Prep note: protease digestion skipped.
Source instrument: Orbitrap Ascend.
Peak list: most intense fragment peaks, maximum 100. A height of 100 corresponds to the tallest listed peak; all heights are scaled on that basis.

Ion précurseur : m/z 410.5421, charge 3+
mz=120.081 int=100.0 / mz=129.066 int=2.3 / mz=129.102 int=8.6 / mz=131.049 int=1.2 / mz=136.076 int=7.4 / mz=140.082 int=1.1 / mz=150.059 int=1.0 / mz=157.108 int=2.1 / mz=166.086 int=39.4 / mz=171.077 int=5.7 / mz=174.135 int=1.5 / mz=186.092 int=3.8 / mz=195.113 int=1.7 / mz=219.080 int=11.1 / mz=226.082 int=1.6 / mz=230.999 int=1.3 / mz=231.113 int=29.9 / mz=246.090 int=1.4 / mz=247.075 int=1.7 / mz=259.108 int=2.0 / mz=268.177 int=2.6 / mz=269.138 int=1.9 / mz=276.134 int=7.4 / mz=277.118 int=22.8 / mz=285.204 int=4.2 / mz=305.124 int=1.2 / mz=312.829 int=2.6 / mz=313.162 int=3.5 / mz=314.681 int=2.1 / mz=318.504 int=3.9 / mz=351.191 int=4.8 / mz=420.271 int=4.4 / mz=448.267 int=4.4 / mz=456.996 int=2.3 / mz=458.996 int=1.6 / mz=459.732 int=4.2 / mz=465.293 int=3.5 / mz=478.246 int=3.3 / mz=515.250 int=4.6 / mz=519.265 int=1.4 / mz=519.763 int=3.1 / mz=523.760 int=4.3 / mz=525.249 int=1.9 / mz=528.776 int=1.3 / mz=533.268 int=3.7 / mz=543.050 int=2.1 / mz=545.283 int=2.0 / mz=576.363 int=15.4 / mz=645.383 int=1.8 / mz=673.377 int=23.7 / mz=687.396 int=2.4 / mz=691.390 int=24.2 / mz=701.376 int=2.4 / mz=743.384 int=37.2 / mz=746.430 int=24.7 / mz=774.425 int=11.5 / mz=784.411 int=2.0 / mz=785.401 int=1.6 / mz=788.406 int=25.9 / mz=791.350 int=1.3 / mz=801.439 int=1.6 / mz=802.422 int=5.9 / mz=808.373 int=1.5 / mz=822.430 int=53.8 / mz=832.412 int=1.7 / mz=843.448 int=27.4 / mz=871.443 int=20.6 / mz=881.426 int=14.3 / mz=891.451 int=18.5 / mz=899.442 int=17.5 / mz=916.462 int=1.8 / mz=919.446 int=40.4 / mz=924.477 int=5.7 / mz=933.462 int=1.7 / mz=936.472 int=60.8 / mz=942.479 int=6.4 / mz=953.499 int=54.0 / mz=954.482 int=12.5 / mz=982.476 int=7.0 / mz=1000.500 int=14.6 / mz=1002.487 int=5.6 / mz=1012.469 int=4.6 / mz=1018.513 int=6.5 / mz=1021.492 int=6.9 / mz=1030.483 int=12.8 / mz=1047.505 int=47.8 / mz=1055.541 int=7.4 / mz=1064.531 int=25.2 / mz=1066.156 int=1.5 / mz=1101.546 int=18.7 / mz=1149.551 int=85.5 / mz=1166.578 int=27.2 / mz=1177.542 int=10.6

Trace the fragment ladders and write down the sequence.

The precursor, m/z 410.5421 with charge state 3+, has neutral mass 1228.604 Da.

b-ion ladder, read starting at the N-terminus, from a single proton (1.007):
b2 285.204: +284.197 = tentatively K + R, order unknown
b3 448.267: +163.063 = Y
b4 576.363: +128.096 = K
b5 691.390: +115.027 = D
b6 822.430: +131.040 = M
b7 936.472: +114.042 = N
b8 1064.531: +128.059 = Q
Going from the last b ion to the whole peptide (MH+ minus water): 147.07 = F

Sequence with mass gaps: [gap 284.197]YKDMNQF.

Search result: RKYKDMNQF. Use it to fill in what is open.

The gap of 284.197 is RK, calculated 284.196.
Total: 1228.602 Da calculated, 1228.604 Da from the precursor.

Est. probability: 99%
Annotation: 120.08 = F immonium | 936.47 = b7 | 822.43 = b6 | 1047.51 = b8-NH3 | 919.45 = b7-NH3 | 166.09 = y1 | 1064.53 = b8 | 691.39 = b5 | 673.38 = b5-H2O | 277.12 = y2-NH3 | 576.36 = b4 | 219.08 = internal-DM-CO | 276.13 = y2-H2O | 136.08 = Y immonium | 420.27 = a3 | 448.27 = b3 | 523.76 = b8-H2O 2+ | 285.20 = b2 | 459.73 = b7-H2O 2+ | 268.18 = b2-NH3 | 247.08 = internal-DM | 246.09 = internal-MN